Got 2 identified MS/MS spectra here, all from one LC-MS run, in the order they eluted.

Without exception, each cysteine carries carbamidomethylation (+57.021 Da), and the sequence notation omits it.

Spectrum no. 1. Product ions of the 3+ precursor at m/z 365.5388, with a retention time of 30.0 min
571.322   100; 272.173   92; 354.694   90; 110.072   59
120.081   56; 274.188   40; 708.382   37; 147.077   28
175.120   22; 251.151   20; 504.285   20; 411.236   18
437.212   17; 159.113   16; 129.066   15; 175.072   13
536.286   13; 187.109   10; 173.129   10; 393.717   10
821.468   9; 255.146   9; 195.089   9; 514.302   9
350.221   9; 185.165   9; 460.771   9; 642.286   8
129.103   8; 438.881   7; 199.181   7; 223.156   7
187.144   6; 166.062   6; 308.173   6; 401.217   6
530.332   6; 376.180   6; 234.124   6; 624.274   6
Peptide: SSVLHGIEPR
Probability: 99%
Also possible: n/a
Modified residues: none; Precursor error: +6.0 ppm; Protein match: Serine/threonine-protein phosphatase 6 regulatory subunit 2 (PPP6R2, O75170); Taxon: Homo sapiens; Precursor neutral mass: 1093.595 Da
Ions assigned:
571.322   100 y5; 272.173   92 y2; 354.694   90 y6(2+); 110.072   59 imm(H)
120.081   56 unknown; 274.188   40 unknown; 708.382   37 y6; 147.077   28 a2
175.120   22 y1; 251.151   20 internal LH; 504.285   20 y9(2+); 411.236   18 y7(2+)
437.212   17 unknown; 159.113   16 internal SV-28; 129.066   15 unknown; 175.072   13 b2
536.286   13 unknown; 187.109   10 internal SV; 173.129   10 unknown; 393.717   10 unknown
821.468   9 y7; 255.146   9 y2-17; 195.089   9 internal HG; 514.302   9 y4
350.221   9 internal VLH; 185.165   9 unknown; 460.771   9 y8(2+); 642.286   8 unknown
129.103   8 unknown; 438.881   7 unknown; 199.181   7 unknown; 223.156   7 internal LH-28
187.144   6 unknown; 166.062   6 unknown; 308.173   6 internal LHG; 401.217   6 y3
530.332   6 unknown; 376.180   6 unknown; 234.124   6 unknown; 624.274   6 unknown

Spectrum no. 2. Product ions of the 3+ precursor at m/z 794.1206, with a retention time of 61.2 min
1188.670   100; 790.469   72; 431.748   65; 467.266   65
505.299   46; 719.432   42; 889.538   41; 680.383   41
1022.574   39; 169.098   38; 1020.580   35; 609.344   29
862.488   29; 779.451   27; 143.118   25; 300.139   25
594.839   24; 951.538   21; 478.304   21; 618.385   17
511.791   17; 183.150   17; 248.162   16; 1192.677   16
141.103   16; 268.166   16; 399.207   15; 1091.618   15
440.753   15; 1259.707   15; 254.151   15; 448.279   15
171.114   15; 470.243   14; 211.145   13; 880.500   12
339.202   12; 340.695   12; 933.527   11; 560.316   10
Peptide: AVPLGPIMAVTAAPAMVATLGTVTK
Probability: 95%
Also possible: n/a
Modified residues: none; Precursor error: +5.5 ppm; Protein match: Serine/threonine-protein phosphatase 6 regulatory subunit 2 (PPP6R2, O75170); Taxon: Homo sapiens; Precursor neutral mass: 2379.340 Da
Ions assigned:
1188.670   100 y12; 790.469   72 y8; 431.748   65 unknown; 467.266   65 unknown
505.299   46 y5; 719.432   42 y7; 889.538   41 y9; 680.383   41 unknown
1022.574   39 unknown; 169.098   38 internal AP; 1020.580   35 y10; 609.344   29 internal PLGPIM
862.488   29 unknown; 779.451   27 b8; 143.118   25 a2; 300.139   25 internal PAM
594.839   24 y12(2+); 951.538   21 unknown; 478.304   21 internal PLGPI; 618.385   17 y6
511.791   17 unknown; 183.150   17 internal PL-28; 248.162   16 y2; 1192.677   16 b13
141.103   16 internal AP-28; 268.166   16 b3; 399.207   15 internal GPIM; 1091.618   15 y11
440.753   15 unknown; 1259.707   15 y13; 254.151   15 unknown; 448.279   15 y4
171.114   15 b2; 470.243   14 internal PAMVA; 211.145   13 internal PL; 880.500   12 unknown
339.202   12 unknown; 340.695   12 unknown; 933.527   11 unknown; 560.316   10 unknown

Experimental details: The sample was prepared from Homo sapiens. Fragmentation = HCD.